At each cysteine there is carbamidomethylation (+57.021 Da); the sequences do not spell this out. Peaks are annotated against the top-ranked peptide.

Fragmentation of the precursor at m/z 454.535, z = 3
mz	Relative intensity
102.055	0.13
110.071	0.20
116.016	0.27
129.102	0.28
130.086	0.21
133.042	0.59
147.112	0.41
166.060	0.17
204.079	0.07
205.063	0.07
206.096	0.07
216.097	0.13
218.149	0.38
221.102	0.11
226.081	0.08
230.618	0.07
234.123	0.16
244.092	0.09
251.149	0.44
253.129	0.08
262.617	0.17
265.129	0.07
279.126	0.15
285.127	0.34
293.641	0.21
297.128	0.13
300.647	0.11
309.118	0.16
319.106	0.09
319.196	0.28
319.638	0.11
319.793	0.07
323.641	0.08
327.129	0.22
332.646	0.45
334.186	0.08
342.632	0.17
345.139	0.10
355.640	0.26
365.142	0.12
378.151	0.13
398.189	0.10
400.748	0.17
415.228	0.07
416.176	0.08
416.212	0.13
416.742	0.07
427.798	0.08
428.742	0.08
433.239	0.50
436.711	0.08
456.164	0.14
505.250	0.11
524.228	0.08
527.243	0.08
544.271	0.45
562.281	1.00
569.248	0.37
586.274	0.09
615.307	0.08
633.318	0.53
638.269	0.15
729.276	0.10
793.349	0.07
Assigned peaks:
- 562.281: y5
- 133.042: C(cam) immonium
- 633.318: y6
- 433.239: y4
- 544.271: y5-H2O
- 251.149: b2
- 147.112: y1
- 218.149: y2
- 569.248: b5
- 285.127: b5++
- 319.196: y3
- 129.102: y1-H2O
- 327.129: int ENT-H2O
- 130.086: y1-NH3
- 110.071: H immonium
- 456.164: int HM(+15.99)GN
- 102.055: E immonium
- 416.212: y4-NH3
- 216.097: int NT
- 365.142: b6++
- 505.250: b5-CH4SO
- 729.276: b6
- 398.189: b3
- 345.139: int ENT
- 244.092: int EN
- 319.106: int M(+15.99)GN
- 416.176: int AENT
- 334.186: b3-CH4SO
- 615.307: y6-H2O
- 226.081: int EN-H2O
- 415.228: y4-H2O
- 793.349: y7
- 205.063: int M(+15.99)G
First choice: IHM(+15.99)GNCAENTAK
P(correct): 99%
Formula: C53H88N18O20S2 | Calculated mass: 1360.5864 Da | Backbone bonds with an ion: 9 of 11 | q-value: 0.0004 | Neutral mass: 1360.583 Da | Stretches of unproven order: I1-H2, G4-N5

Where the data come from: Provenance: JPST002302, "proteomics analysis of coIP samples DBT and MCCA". The specimen is from Mus musculus. The sample: treatment: anti-DBT antibody pull-down. Protease used: trypsin. Tandem mass spectra were obtained on Q Exactive by means of HCD fragmentation.